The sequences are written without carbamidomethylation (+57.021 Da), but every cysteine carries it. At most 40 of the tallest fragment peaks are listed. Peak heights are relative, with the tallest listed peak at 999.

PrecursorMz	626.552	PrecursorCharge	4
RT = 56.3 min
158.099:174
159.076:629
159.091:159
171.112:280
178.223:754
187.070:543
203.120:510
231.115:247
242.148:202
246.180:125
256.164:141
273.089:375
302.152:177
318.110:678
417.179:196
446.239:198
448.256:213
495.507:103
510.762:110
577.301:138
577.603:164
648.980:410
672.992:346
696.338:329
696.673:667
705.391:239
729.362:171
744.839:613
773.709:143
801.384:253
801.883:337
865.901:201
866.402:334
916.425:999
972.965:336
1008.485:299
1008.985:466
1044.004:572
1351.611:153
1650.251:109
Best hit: DAMVAALTELHDTDEWKEAMVK
Conf.: almost certain
Lower-ranked matches: none close
Modified residues: none; Molecular formula: C108H171N27O37S2; Cleavages seen: 16 of 21; Precursor neutral mass: 2502.179 Da; Residues whose order the peaks leave open: D1-A2, D12-D14, A19-M20, V21-K22
Annotation: 159.076 [a2] | 159.091 [Imm-W] | 171.112 [internal VA] | 187.070 [b2] | 203.120 [internal MV-CO] | 231.115 [internal MV] | 242.148 [internal VAA] | 246.180 [y2] | 256.164 [internal AAL] | 302.152 [internal AMV] | 318.110 [b3] | 417.179 [b4] | 446.239 [y7++] | 448.256 [y4] | 510.762 [y8++] | 577.301 [y5] | 577.603 [y14+++] | 648.980 [y16+++] | 696.338 [y18+++] | 696.673 [y18+++ iso1] | 705.391 [y6] | 729.362 [y19+++] | 744.839 [y12++] | 801.384 [y13++] | 801.883 [y13++ iso1] | 865.901 [y14++] | 866.402 [y14++ iso1] | 916.425 [y15++] | 972.965 [y16++] | 1008.485 [y17++] | 1008.985 [y17++ iso1] | 1044.004 [y18++] | 1351.611 [y11]

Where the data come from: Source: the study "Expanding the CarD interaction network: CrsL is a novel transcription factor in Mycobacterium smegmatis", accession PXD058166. Source organism: Mycolicibacterium smegmatis. The sample: material: cells; genotype: wild type (untagged); time: stationary phase (24 h); medium: Middlebrook 7H9 with 0.2% glycerol and 0.05% Tween 80; extract: anti-FLAG immunoprecipitation eluate. enzyme=trypsin. MS/MS on Orbitrap Fusion Lumos, fragmentation by HCD.